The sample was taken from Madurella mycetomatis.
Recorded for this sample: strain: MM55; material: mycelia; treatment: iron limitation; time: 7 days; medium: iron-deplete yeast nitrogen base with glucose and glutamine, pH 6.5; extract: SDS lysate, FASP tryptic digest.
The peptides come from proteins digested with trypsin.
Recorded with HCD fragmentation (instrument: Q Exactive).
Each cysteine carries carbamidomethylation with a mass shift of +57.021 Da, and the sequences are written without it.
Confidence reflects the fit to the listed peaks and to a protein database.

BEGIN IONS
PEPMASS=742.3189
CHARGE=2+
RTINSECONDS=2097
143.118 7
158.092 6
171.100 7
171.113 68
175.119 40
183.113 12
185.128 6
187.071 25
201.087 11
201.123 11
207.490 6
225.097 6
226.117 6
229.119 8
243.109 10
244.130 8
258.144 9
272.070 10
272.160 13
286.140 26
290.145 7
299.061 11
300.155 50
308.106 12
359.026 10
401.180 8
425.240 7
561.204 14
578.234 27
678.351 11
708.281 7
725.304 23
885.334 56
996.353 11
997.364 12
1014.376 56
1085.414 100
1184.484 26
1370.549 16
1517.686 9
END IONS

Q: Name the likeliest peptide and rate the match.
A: LGEVAECFCQDR (prob. 99%)

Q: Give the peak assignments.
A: y1 (175.119), y2 (290.145), y4 (578.234), y5 (725.304), y6 (885.334), y7 (1014.376), y8 (1085.414), y9 (1184.484), y11 (1370.549), b2 (171.113), b3 (300.155), y1-NH3 (158.092), y3-NH3 (401.180), y4-NH3 (561.204), y5-NH3 (708.281), a2 (143.118), a3 (272.160), internal-GE (187.071), internal-AE (201.087), internal-EV-CO (201.123), internal-EV (229.119), internal-GEV (286.140), internal-CF (308.106)

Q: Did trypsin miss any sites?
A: Zero missed sites.